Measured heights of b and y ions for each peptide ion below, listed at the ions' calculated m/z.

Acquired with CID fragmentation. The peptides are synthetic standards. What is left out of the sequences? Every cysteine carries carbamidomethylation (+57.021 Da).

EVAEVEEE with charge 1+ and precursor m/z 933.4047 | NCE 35
300.155 8 b3
406.146 3 y3
429.198 16 b4
505.214 14 y4
528.266 36 b5
634.257 11 y5
657.309 43 b6
705.294 25 y6
786.352 100 b7

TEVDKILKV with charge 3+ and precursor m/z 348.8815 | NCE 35
231.098 20 b2
236.678 7 y4++
246.181 2 y2
300.726 8 y5++
330.166 4 b3
358.239 5 y6++
359.265 7 y3
407.773 100 y7++
445.193 2 b4
464.279 3 b8++
472.349 24 y4
573.288 2 b5
600.444 1 y5
715.471 1 y6

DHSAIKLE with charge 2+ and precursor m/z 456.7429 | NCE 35
148.060 8 y1
253.093 100 b2
261.145 23 y2
340.125 15 b3
383.216 31 b7++
389.239 15 y3
399.229 54 y7++
411.162 8 b4
502.324 12 y4
524.246 23 b5
573.361 31 y5
652.341 15 b6
660.393 92 y6
765.425 8 b7

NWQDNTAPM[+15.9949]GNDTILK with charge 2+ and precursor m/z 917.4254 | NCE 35
301.130 2 b2
429.188 2 b3
474.329 2 y4
544.215 3 b4
589.356 2 y5
658.258 2 b5
703.398 1 y6
759.306 10 b6
760.420 8 y7
767.364 9 y14++
830.343 14 b7
860.404 5 y15++
907.455 2 y8
1004.508 100 y9
1074.431 2 b9
1075.545 25 y10
1176.593 8 y11
1245.495 1 b11
1290.636 6 y12
1360.522 2 b12
1405.663 9 y13
1533.721 2 y14
1574.654 3 b14
1687.738 3 b15

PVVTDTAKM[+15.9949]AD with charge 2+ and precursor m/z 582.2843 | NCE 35
197.128 30 b2
205.082 3 y2
296.197 24 b3
352.117 9 y3
397.245 9 b4
480.212 33 y4
484.224 15 y9++
512.271 30 b5
515.766 100 b10++
533.758 3 y10++
551.249 46 y5
613.319 9 b6
652.297 33 y6
684.356 15 b7
767.324 27 y7
812.451 27 b8
868.372 76 y8
959.487 7 b9
967.440 92 y9
1030.524 2 b10
1066.509 4 y10

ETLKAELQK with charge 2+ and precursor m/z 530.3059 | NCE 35
231.098 4 b2
259.153 2 y4++
272.160 4 b5++
275.171 8 y2
344.182 4 b3
358.719 12 y6++
388.255 39 y3
393.224 2 b7++
415.261 45 y7++
457.253 8 b8++
465.785 63 y8++
472.277 10 b4
517.298 31 y4
543.314 6 b5
588.335 100 y5
672.356 20 b6
716.430 49 y6
785.440 14 b7
829.514 24 y7
913.499 39 b8
930.562 4 y8